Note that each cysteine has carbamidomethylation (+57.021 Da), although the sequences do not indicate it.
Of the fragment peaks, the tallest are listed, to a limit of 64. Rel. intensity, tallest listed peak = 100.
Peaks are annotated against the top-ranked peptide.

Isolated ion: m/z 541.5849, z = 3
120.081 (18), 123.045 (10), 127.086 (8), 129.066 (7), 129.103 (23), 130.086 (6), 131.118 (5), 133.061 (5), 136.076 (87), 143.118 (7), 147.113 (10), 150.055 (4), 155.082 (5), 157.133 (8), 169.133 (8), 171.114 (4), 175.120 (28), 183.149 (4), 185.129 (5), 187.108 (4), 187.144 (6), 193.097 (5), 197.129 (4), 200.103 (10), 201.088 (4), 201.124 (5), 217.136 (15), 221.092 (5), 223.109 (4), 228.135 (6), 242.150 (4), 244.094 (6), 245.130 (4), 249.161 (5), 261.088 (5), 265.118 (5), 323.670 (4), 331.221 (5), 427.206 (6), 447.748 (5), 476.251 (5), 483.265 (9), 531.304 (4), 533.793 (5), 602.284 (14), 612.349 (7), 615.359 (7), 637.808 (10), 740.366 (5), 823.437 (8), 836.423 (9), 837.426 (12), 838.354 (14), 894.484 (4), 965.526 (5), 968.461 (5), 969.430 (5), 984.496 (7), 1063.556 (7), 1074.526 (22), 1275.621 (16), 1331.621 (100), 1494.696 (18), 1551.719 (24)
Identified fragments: [(175.120, "y1"), (331.221, "y2"), (531.304, "y4"), (323.670, "y5 2+"), (1074.526, "y9"), (602.284, "y10 2+"), (637.808, "y11 2+"), (1331.621, "y12"), (1494.696, "y13"), (1551.719, "y14"), (129.066, "b2"), (157.133, "int AI-CO"), (185.129, "int AI"), (193.097, "int GY-CO"), (201.088, "int AE"), (221.092, "int GY"), (136.076, "Y immonium")]
Peptide call: AGYGAEAIEDDAERR (very strong)
PTMs: none | Elemental formula: C66H103N21O27 | Theoretical neutral mass: 1621.7332 Da | Precursor mass error: -0.2 ppm | Explained intensity: 51% | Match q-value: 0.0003 | Stretches of unproven order: A7-D10, A12-E13

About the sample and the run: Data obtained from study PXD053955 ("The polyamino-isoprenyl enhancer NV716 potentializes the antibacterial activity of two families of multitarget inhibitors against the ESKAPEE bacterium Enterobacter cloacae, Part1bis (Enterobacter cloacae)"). The specimen is from Enterobacter cloacae. Sample conditions: strain: ATCC 23355; material: cell lysate; extract: streptavidin enrichment of click-labelled proteins. Digestion was done with trypsin. The mass spectrometer used for acquisition was Q Exactive Plus. Fragment m/z values are singly charged equivalents where a charge could be assigned, and as recorded otherwise.